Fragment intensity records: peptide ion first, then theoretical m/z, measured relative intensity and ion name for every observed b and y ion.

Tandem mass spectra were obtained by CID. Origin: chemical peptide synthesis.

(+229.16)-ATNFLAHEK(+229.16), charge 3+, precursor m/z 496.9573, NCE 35
301.207 3 b1+
321.692 100 y3++
357.211 29 y4++
376.276 57 y1+
402.255 5 b2+
413.753 10 y5++
487.287 27 y6++
505.318 75 y2+
516.298 21 b3+
544.309 3 y7++
557.298 36 b8++
594.832 2 y8++
642.377 50 y3+
663.366 59 b4+
713.414 29 y4+
776.450 33 b5+
826.498 1 y5+
847.488 68 b6+

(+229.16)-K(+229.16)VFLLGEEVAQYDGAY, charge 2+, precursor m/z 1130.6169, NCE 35
587.428 6 b1+
588.230 3 y5+
686.497 5 b2+
687.924 33 b8++
716.289 2 y6+
737.458 39 b9++
772.976 26 b10++
787.326 2 y7+
833.565 8 b3+
918.537 14 b12++
946.649 14 b4+
976.051 100 b13++
1004.561 26 b14++
1040.080 67 b15++
1059.733 21 b5+
1201.501 1 y11+
1245.797 11 b7+
1314.585 1 y12+
1374.840 16 b8+
1473.908 23 b9+
1544.945 17 b10+
1673.004 8 b11+
1673.806 5 y15+

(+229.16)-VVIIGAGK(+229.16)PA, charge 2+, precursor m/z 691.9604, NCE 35
329.239 13 b1+
428.307 19 b2+
541.391 24 b3+
544.366 4 y3+
598.910 100 b8++
601.387 11 y4+
647.437 11 b9++
654.475 24 b4+
672.424 5 y5+
711.497 6 b5+
729.446 27 y6+
782.534 7 b6+
839.555 3 b7+
842.530 19 y7+
955.614 13 y8+
1054.682 14 y9+

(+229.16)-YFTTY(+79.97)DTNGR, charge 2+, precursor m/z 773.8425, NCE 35
232.140 2 y2+
346.183 6 y3+
393.234 30 b1+
403.147 10 y6++
447.231 100 y4+
540.302 37 b2+
562.258 5 y5+
577.729 1 y9++
641.350 22 b3+
742.397 61 b4+
805.288 7 y6+
906.335 15 y7+
985.427 8 b5+
1007.383 33 y8+
1100.454 87 b6+
1154.451 42 y9+
1201.502 5 b7+
1315.545 8 b8+
1372.566 18 b9+